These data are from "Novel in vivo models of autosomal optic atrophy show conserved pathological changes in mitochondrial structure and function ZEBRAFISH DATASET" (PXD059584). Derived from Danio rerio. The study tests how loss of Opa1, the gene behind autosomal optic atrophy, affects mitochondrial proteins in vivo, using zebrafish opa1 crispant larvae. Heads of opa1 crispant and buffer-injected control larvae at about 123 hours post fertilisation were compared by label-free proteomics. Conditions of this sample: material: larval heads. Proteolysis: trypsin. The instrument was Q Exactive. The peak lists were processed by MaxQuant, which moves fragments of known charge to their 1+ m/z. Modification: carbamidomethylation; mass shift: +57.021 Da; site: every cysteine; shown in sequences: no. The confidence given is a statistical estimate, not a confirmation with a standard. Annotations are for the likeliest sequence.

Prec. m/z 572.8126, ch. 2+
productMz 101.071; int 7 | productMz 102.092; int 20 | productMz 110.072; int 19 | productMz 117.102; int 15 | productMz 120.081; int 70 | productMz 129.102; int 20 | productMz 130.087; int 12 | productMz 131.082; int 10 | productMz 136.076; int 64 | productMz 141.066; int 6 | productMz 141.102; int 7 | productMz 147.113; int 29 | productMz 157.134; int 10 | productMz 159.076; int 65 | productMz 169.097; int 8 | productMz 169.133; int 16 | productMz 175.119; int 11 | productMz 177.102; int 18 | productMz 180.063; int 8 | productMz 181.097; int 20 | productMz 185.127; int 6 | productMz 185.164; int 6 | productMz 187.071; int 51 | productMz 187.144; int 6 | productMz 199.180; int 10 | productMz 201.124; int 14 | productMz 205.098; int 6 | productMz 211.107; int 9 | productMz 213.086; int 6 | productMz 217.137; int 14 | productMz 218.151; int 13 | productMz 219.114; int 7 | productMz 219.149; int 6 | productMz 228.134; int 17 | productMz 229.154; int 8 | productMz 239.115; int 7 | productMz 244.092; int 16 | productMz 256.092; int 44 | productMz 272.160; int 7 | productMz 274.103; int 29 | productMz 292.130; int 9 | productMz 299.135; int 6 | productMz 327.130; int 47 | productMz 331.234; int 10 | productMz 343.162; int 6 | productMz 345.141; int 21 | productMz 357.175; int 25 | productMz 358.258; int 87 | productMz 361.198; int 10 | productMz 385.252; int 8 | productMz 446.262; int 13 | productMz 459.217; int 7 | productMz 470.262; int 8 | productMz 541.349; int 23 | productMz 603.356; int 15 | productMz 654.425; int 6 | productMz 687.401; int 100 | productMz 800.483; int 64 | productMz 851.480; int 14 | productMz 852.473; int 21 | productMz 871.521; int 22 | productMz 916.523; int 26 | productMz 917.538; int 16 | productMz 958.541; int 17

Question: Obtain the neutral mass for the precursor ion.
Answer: With 1.00728 as the proton mass, (m/z − 1.00728) × 2 = 1143.611 Da.

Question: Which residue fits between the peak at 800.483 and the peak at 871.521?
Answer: The gap amounts to 71.038; the matching residue is alanine (A) at residue mass 71.037.

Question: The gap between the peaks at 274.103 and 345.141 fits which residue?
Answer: Observed 71.038, residue mass 71.037, matched to alanine (A).

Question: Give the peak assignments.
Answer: y1+ +K at 147.11, y2+ +A at 218.15, y3+ +I at 331.23, y4+ +D at 446.26, y6+ +LQ at 687.40, y7+ +I at 800.48, y8+ +A at 871.52, y9+ +S at 958.54, b2+ +DA at 187.07, b3+ +S at 274.10, b4+ +A at 345.14, y1-H2O+ at 129.10, y1-NH3+ at 130.09, y2-NH3+ at 201.12, b3-H2O+ at 256.09, b4-H2O+ at 327.13, a2+ at 159.08, internal AI-CO at 157.13, internal AI at 185.13, internal QD at 244.09, internal SAI at 272.16, internal LQD at 357.18, internal ILQD at 470.26, Imm-Q at 101.07

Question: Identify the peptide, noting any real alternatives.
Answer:
- DASAILQDIAK (confidence 99%)

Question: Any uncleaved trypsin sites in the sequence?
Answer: No.